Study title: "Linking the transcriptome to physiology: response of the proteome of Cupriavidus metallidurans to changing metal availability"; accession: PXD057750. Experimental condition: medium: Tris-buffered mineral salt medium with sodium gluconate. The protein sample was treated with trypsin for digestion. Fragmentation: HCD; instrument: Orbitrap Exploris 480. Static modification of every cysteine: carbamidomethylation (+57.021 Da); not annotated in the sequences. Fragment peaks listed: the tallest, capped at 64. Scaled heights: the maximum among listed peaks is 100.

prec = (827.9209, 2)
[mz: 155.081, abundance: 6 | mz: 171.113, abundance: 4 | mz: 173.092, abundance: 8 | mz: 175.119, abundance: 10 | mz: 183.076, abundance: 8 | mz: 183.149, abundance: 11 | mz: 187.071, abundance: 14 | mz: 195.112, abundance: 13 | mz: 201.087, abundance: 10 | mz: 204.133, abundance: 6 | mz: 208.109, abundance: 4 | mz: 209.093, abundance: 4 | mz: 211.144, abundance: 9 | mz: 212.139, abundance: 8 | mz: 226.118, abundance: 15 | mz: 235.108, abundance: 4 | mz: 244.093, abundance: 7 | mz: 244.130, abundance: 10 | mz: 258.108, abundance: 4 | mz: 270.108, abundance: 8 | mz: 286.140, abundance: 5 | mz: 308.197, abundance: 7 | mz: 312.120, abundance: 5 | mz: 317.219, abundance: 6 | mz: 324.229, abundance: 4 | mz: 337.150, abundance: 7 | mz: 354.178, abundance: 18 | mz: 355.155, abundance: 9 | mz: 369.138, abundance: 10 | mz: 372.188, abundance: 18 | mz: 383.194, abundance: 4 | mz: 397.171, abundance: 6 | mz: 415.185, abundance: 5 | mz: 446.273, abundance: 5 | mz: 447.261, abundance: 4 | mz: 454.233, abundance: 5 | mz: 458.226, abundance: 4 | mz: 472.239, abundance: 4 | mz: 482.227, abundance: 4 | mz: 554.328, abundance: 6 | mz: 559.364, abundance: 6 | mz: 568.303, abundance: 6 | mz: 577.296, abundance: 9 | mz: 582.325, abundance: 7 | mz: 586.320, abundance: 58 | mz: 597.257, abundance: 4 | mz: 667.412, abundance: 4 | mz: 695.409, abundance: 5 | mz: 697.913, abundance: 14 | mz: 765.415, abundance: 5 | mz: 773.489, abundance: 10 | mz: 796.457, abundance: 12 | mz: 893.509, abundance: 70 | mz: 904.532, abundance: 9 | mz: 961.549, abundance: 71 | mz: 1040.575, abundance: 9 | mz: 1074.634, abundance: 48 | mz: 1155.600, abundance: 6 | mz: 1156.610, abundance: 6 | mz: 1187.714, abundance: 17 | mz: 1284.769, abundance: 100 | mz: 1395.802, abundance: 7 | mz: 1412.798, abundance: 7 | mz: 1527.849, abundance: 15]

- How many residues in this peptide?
  It contains 16 residues.

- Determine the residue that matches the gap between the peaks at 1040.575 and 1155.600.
  Gap: 115.025 | Match: aspartate (D) | Residue mass: 115.027

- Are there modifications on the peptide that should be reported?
  None to report.

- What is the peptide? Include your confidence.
  1. EAEGLDFPPLPGDLGK (prob. 99%)

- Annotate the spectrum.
  y9+ at 893.509; y6+ at 586.320; y8+ at 796.457; b4-H2O+ at 369.138; b2+ at 201.087; int(PPLPGD) at 577.296; y10+ at 1040.575; b2-H2O+ at 183.076; int(PGD) at 270.108; a2+ at 173.092; int(PPL) at 308.197; y11+ M+1 at 1156.610; y3+ at 317.219; y11+ at 1155.600; y6-H2O+ at 568.303; y2+ at 204.133; b3-H2O+ at 312.120; int(EGLD) at 415.185; int(GLD) at 286.140; int(LPGD) at 383.194; int(AEG) at 258.108; y5-NH3+ at 472.239; b5-H2O+ at 482.227; b6-H2O+ at 597.257; y9++ at 447.261

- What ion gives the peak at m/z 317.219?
  It is y3+ at m/z 317.219: the last 3 residues (LGK), charge 1+.

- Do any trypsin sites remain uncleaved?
  None present.